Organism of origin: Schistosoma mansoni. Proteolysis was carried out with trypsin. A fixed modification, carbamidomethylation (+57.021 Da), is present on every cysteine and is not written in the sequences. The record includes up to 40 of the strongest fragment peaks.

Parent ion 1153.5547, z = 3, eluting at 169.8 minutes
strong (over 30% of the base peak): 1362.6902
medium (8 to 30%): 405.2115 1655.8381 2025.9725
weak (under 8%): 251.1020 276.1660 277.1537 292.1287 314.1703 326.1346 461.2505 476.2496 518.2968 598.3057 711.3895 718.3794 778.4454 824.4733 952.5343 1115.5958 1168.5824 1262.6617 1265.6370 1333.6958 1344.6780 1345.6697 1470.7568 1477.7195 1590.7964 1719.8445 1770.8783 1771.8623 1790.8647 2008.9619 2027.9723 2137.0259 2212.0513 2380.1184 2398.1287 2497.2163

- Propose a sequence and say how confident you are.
  EVDYSTGPIVWGEPGTN[Deamidated]GQHAFYQLIHQGTR [very strong]

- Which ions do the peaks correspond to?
  internal-YS	251.1020
y2	276.1660
internal-YQ	292.1287
b3-18	326.1346
internal-YQL	405.2115
y4	461.2505
internal-YQLI	518.2968
y5	598.3057
y6	711.3895
y7	824.4733
y8	952.5343
y9	1115.5958
y10	1262.6617
y11	1333.6958
y24-17^2	1345.6697
y12	1470.7568
y14	1655.8381
y15	1770.8783
y18-17	2008.9619
y18	2025.9725
y19-18	2137.0259
y20	2212.0513
y21-18	2380.1184
y21	2398.1287
y22	2497.2163